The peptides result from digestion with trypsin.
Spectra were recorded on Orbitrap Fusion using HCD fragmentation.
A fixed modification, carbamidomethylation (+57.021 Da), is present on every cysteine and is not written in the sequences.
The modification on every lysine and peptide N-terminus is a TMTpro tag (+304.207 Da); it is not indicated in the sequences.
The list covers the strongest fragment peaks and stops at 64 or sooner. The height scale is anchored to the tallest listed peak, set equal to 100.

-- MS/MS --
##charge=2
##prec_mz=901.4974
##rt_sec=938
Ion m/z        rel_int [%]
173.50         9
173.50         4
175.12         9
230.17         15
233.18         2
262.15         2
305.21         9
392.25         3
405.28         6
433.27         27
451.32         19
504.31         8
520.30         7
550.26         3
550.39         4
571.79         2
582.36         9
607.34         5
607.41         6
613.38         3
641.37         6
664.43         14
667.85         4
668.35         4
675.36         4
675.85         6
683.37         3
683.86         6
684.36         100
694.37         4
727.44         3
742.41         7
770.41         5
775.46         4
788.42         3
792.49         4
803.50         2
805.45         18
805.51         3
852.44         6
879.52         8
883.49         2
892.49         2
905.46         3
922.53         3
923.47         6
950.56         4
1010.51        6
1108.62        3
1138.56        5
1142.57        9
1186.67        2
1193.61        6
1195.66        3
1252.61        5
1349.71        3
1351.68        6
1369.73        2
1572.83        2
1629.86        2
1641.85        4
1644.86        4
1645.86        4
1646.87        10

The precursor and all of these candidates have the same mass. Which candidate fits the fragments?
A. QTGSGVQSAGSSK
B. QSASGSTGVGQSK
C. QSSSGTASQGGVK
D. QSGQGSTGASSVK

QSSSGTASQGGVK, choice C. Series b and y, matched ions: 4 for A, 7 for B, 20 for C and 7 for D.

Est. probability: 99%
What each peak is:
305.21  whole tag
405.28  a1
433.27  b1
451.32  y1
520.30  b2
550.39  y2
607.34  b3
607.41  y3
664.43  y4
694.37  b4
775.46  y5-NH3
792.49  y5
852.44  b6
879.52  y6
892.49  precursor-H2O²⁺
905.46  b7-H2O
923.47  b7
950.56  y7
1010.51  b8
1108.62  y9
1138.56  b9
1195.66  y10
1252.61  b11
1351.68  b12
1369.73  y12